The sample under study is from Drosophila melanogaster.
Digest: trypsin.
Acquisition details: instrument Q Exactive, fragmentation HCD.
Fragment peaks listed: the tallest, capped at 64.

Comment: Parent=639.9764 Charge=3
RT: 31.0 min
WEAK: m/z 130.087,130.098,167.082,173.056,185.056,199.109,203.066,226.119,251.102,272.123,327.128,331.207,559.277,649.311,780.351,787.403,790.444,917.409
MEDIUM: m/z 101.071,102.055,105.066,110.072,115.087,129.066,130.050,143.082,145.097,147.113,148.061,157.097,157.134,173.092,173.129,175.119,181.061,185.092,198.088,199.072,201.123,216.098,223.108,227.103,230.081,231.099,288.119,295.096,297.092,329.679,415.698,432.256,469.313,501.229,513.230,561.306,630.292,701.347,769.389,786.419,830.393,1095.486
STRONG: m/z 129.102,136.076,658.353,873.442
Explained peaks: 175.12 = y1; 331.21 = y3; 432.26 = y4; 561.31 = y5; 658.35 = y6; 329.68 = y6^2; 786.42 = y7; 873.44 = y8; 201.12 = b2; 559.28 = b5; 701.35 = b7; 830.39 = b8; 415.70 = b8^2; 769.39 = y7-NH3; 173.13 = a2; 272.12 = int AAE; 288.12 = int AES; 101.07 = imm. Q; 102.06 = imm. E
Candidates, best first:
1. SLKDDAAESQSQPETGVR - confident
Calculated monoisotopic mass: 1916.9076 Da
Mass error: -0.1 ppm
Matched intensity: 44%
Backbone bonds with an ion: 11 of 17
Precursor neutral mass: 1916.907 Da
Stretches of unproven order: S1-L2, K3-D5, S9-Q10, G16-V17